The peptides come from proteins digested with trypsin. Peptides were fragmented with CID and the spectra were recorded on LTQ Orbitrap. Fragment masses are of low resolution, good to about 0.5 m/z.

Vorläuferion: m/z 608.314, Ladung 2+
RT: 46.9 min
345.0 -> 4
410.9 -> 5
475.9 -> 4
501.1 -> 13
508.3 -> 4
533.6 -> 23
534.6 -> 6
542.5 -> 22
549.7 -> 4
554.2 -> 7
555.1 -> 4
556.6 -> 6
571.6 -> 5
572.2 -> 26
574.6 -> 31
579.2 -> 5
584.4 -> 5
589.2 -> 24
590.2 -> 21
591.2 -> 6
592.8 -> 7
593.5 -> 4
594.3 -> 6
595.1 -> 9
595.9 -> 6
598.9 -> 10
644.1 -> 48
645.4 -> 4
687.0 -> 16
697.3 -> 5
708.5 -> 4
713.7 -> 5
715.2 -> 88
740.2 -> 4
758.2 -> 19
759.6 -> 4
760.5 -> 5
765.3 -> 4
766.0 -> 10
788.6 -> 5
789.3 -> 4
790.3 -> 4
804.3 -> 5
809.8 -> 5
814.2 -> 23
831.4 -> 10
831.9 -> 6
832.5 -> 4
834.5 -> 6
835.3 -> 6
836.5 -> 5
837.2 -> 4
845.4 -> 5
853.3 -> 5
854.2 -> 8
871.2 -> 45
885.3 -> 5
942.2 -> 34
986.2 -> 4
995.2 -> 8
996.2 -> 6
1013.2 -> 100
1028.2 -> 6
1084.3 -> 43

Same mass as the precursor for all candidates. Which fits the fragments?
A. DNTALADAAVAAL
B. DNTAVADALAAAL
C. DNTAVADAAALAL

B fits best.

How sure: very strong, 99%
Ion assignments: 345.0: y4; 501.1: b5; 572.2: b6; 598.9: precursor-H2O(2+); 644.1: y7; 687.0: b7; 697.3: y8-H2O; 715.2: y8; 758.2: b8; 814.2: y9; 854.2: b9-NH3; 871.2: b9; 885.3: y10; 942.2: b10; 995.2: b11-H2O; 1013.2: b11; 1084.3: b12